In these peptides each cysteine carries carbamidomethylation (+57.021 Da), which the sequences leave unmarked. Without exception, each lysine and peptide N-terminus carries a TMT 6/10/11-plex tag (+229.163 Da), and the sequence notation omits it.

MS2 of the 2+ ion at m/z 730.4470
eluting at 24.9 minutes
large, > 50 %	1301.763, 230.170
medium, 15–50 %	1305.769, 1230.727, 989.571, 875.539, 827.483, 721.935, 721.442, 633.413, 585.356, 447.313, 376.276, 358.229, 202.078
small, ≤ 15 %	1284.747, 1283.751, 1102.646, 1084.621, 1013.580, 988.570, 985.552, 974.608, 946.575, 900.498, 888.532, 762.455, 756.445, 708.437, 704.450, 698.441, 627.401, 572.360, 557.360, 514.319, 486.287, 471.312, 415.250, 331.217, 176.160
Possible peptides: {"TIQAQEIAK": "confident"}
PTMs: only the fixed ones
Formula: C59[13C]8H116N14[15N]2O19
Intensity explained: 33%
Bonds covered: 5 of 8
Residues whose order the peaks leave open: I2-Q3, A4-E6
What each peak is:
- intact tag, 230.170
- b1, 331.217
- y1, 376.276
- y2, 447.313
- b3, 572.360
- precursor-18^2, 721.442
- precursor-17^2, 721.935
- y6, 888.532
- b6, 900.498
- b7, 1013.580
- b8, 1084.621

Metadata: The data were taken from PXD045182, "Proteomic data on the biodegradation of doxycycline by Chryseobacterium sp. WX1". Origin (species): Chryseobacterium sp. P567. Sample details: strain: WX1; material: cells; time: 24 h; medium: doxycycline degradation medium. For digestion, trypsin was used. Acquired on Orbitrap Exploris 480 with HCD.